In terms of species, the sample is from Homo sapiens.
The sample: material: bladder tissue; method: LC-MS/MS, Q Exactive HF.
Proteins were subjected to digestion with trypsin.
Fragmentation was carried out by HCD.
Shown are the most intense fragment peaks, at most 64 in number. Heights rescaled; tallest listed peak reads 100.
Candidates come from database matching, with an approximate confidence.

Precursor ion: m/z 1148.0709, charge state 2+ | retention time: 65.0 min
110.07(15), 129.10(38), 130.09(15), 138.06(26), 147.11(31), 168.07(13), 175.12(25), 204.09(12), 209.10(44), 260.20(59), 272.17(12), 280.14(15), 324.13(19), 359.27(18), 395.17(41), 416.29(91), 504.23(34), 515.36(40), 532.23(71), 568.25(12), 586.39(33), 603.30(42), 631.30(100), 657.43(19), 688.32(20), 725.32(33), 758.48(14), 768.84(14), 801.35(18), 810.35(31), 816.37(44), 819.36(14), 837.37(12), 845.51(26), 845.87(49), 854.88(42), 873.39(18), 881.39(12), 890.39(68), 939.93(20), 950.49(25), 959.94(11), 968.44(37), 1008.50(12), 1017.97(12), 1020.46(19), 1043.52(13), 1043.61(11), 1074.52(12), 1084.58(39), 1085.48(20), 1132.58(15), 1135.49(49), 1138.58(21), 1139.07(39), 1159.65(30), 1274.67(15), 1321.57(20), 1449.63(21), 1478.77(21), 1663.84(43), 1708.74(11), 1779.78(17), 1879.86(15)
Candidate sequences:
* AHADHVGQGFDWQSTAAVGVLK isolated at M+1 (highly likely, 90%)
Mods: none; Theoretical neutral mass: 2293.1240 Da; Share of listed intensity explained: 83%; Bond coverage: 20 of 21; Protein: Lysine-specific demethylase 9 (RSBN1, Q5VWQ0); Precursor neutral mass: 2294.127 Da (M+1 peak)
Explained peaks: 110.07: imm H, 129.10: y1-H2O, 130.09: y1-NH3, 147.11: y1, 209.10: b2, 260.20: y2, 280.14: b3, 324.13: HAD internal, 359.27: y3, 395.17: b4, 416.29: y4, 504.23: a5, 515.36: y5, 532.23: b5, 568.25: b11^2+, 586.39: y6, 603.30: a6, 631.30: b6, 657.43: y7, 688.32: b7, 725.32: b13^2+, 758.48: y8, 768.84: b14^2+, 810.35: b15-H2O^2+, 816.37: b8, 819.36: b15^2+, 845.51: y9, 845.87: b16-H2O^2+, 854.88: b16^2+, 873.39: b9, 881.39: b17-H2O^2+, 890.39: b17^2+, 939.93: b18^2+, 950.49: y18^2+, 968.44: b19^2+, 1017.97: b20^2+, 1020.46: b10, 1043.52: y20^2+, 1074.52: b21^2+, 1135.49: b11, 1159.65: y11, 1274.67: y12, 1321.57: b12, 1449.63: b13, 1478.77: y14, 1663.84: y16, 1708.74: b16, 1779.78: b17